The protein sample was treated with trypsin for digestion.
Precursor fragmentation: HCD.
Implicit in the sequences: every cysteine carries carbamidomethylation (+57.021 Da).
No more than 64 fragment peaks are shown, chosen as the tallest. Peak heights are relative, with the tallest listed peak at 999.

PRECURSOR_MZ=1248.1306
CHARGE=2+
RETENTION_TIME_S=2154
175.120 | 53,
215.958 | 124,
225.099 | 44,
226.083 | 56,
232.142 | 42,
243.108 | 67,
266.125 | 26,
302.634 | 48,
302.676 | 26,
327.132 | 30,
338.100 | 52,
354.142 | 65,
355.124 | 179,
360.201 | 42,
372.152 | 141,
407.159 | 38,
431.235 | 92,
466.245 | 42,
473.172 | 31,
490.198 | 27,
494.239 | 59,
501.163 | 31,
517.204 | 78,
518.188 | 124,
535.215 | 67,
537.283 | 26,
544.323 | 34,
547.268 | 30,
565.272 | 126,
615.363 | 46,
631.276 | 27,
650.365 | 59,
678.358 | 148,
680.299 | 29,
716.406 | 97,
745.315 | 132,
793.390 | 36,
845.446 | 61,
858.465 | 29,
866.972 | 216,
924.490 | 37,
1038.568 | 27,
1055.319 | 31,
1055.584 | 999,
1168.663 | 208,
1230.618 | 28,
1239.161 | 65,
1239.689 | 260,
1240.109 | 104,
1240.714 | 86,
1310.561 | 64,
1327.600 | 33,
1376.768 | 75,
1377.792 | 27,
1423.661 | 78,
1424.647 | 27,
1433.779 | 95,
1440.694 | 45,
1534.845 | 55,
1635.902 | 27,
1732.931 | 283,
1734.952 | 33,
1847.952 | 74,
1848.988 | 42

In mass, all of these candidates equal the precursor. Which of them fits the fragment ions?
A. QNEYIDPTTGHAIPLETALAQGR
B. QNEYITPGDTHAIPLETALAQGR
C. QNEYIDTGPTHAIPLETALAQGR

(A)

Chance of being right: 99%
Peak identities: 175.120 (y1), 225.099 (b2-H2O), 226.083 (b2-NH3), 232.142 (y2), 243.108 (b2), 266.125 (internal GHA), 354.142 (b3-H2O), 355.124 (b3-NH3), 360.201 (y3), 372.152 (b3), 407.159 (internal NEY), 431.235 (y4), 494.239 (internal PTTGH), 517.204 (b4-H2O), 518.188 (b4-NH3), 535.215 (b4), 544.323 (y5), 565.272 (internal PTTGHA), 615.363 (y6), 631.276 (b5-NH3), 716.406 (y7), 745.315 (b6-H2O), 845.446 (y8), 858.465 (y17-NH3^2), 866.972 (y17^2), 924.490 (y18^2), 1038.568 (y10-NH3), 1055.584 (y10), 1168.663 (y11), 1239.689 (y12), 1310.561 (b12-NH3), 1327.600 (b12), 1376.768 (y13), 1423.661 (b13-NH3), 1433.779 (y14), 1440.694 (b13), 1534.845 (y15), 1635.902 (y16), 1732.931 (y17), 1847.952 (y18)